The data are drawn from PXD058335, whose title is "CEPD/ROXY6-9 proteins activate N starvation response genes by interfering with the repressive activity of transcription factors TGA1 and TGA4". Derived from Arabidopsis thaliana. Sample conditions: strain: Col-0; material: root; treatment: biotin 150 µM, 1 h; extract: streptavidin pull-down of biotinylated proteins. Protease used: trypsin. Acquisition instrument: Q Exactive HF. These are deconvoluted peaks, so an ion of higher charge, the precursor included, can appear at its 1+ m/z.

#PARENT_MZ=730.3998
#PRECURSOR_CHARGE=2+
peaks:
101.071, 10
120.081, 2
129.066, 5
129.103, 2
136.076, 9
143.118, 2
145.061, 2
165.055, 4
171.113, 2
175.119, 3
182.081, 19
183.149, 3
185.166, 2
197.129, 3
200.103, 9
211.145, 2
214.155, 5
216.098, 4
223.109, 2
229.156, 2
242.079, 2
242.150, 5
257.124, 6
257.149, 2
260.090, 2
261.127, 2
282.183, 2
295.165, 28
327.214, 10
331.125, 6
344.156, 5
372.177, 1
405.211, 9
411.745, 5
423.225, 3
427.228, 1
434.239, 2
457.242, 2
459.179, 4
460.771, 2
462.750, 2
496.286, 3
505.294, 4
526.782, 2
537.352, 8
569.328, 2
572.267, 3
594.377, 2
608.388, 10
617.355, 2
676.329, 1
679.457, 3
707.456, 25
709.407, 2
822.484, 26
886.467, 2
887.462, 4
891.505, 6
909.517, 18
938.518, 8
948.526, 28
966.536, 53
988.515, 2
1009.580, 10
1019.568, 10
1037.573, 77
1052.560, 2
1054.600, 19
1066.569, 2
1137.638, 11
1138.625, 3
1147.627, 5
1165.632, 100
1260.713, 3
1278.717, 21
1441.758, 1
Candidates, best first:
#1 IGRPIAVDSGAQLY: firm
Molecular formula: C65H106N18O20; Theoretical neutral mass: 1458.7831 Da; Precursor error: +1.3 ppm; Explained intensity: 85%; Source protein: Phragmoplastin DRP1C (DRP1C, Q8LF21); Neutral mass: 1458.785 Da; Order not fixed by the main ion series: I1-G2, P4-I5
Ions assigned: 101.071: immonium Q; 129.066: int. GA; 136.076: immonium Y; 143.118: a2; 145.061: int. SG; 171.113: b2; 182.081: y1; 183.149: int. PI-CO; 200.103: int. AQ; 211.145: int. PI; 214.155: int. QL-CO; 216.098: int. SGA; 242.079: int. DSG-H2O; 242.150: int. QL; 257.124: int. GAQ; 260.090: int. DSG; 282.183: int. PIA; 295.165: y2; 327.214: b3; 331.125: int. DSGA; 344.156: int. SGAQ; 405.211: y3-H2O; 411.745: b8++; 423.225: y3; 537.352: b5; 608.388: b6; 679.457: a7; 707.456: b7; 822.484: b8; 891.505: b9-H2O; 909.517: b9; 948.526: b10-H2O; 966.536: b10; 1009.580: a11; 1019.568: b11-H2O; 1037.573: b11; 1137.638: a12; 1147.627: b12-H2O; 1165.632: b12; 1260.713: b13-H2O; 1278.717: b13